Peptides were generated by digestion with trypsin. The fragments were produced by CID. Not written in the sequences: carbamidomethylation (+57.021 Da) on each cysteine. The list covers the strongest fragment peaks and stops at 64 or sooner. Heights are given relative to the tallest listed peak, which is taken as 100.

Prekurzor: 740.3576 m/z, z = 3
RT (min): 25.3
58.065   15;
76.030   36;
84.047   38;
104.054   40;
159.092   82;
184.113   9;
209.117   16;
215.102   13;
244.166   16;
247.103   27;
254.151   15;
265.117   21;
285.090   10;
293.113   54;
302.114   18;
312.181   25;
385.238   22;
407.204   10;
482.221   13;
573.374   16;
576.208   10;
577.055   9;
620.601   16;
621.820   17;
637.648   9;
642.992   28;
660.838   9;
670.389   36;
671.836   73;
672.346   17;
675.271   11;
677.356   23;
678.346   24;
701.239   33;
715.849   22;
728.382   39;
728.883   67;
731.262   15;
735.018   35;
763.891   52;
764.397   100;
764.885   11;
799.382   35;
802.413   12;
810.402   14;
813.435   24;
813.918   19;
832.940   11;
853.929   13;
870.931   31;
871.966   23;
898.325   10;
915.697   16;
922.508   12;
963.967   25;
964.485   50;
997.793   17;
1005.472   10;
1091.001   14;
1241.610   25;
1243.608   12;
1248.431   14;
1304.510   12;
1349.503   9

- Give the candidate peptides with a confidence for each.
  EYWDVALTVDNHVFFAHR
Confidence: 99%
Alternative assignments: none in contention

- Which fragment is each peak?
  312.181  y2
677.356  y5
1241.610  y10
671.836  y11++
728.382  y12++
763.891  y13++
813.435  y14++
870.931  y15++
963.967  y16++
642.992  y16+++
293.113  b2
576.208  b4-H2O
675.271  b5-H2O
265.117  a2
159.092  immonium W
728.883  y12++ 13C